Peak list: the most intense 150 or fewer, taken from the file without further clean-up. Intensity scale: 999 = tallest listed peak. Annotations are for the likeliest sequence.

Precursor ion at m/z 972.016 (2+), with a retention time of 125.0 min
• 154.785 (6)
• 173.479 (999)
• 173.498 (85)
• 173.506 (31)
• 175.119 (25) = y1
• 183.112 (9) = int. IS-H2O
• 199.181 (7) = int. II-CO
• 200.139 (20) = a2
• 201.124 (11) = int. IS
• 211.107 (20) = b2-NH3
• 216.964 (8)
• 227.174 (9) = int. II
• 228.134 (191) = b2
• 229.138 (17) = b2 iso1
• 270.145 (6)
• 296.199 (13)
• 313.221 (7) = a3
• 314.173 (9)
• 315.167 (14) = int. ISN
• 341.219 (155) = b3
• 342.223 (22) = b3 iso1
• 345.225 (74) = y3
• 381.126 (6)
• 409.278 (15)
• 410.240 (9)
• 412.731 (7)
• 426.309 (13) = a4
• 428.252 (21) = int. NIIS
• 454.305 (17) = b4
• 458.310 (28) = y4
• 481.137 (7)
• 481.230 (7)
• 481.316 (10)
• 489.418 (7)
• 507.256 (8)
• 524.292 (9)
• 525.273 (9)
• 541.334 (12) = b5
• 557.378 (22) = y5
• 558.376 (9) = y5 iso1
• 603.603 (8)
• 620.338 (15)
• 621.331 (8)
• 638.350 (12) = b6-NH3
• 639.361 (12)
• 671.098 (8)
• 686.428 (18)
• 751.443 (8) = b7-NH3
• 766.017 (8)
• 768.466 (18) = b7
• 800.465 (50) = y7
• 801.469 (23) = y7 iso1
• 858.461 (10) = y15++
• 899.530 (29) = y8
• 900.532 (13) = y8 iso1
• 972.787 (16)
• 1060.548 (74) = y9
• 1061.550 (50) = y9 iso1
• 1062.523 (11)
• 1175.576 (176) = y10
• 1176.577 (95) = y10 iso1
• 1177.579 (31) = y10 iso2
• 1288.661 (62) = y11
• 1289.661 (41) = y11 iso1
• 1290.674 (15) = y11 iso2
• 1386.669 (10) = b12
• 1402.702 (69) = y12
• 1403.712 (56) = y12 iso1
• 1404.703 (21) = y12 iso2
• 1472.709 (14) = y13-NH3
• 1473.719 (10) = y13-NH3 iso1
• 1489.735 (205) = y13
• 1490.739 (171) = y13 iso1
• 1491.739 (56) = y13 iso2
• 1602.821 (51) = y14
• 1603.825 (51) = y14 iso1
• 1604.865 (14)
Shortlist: {"LNIISNLDC[Carboxymethyl]VNEVIGIR": 0.99}
Calculated mass: 1942.0194 Da
Backbone bonds with an ion: 13 of 16
Observed mass: 1942.017 Da
Order not shown by the fragments: L1-N2, N11-E12, G15-I16

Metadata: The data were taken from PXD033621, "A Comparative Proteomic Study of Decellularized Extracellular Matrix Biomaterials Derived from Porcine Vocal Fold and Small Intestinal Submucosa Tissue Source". Species of origin: Sus scrofa. Experimental condition: material: vocal fold; treatment: decellularized. The protease used was trypsin. The experiment used Orbitrap Fusion as its mass spectrometer.